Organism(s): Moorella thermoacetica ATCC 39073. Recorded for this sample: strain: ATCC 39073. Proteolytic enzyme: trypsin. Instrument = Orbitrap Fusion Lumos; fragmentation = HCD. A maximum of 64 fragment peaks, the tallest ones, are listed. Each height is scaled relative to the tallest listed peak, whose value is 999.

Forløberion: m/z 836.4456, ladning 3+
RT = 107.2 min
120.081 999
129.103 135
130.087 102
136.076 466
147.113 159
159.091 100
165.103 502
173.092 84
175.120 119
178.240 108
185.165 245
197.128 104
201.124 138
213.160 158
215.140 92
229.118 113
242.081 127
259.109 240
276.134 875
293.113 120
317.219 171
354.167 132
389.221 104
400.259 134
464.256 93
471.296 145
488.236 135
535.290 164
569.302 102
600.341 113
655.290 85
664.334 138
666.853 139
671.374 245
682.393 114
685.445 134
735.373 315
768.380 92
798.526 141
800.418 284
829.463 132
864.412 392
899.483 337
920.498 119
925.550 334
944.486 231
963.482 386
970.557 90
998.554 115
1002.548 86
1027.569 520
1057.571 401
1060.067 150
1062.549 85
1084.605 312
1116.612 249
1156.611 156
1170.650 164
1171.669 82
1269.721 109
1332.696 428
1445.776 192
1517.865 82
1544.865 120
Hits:
#1 FQIDFIRPVTDLVVEAEAM(ox)GLK (99%)
Calculated mass: 2506.3141 Da
Precursor error: +0.3 ppm
Backbone bonds with an ion: 15 of 21
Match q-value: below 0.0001
Observed mass: 2506.315 Da
Order not fixed by the main ion series: F1-Q2, F5-R7, P8-V9, T10-D11, G20-L21
Assigned peaks: F immonium = 120.081, y1-H2O = 129.103, y1-NH3 = 130.087, y1 = 147.113, int LV-CO = 185.165, int PV = 197.128, int VT = 201.124, int LV = 213.160, int ID = 229.118, b2-NH3 = 259.109, b2 = 276.134, y3 = 317.219, b3 = 389.221, y4-CH4SO = 400.259, y4 = 464.256, y5-CH4SO = 471.296, y5 = 535.290, b10-H2O++ = 600.341, y6 = 664.334, b11++ = 666.853, y7-CH4SO = 671.374, y7 = 735.373, y8-CH4SO = 800.418, y8 = 864.412, y9-CH4SO = 899.483, b7 = 920.498, y9 = 963.482, y10-CH4SO = 998.554, y18++ = 1002.548, y19++ = 1060.067, y10 = 1062.549, b9 = 1116.612, b11 = 1332.696, b12 = 1445.776, b13 = 1544.865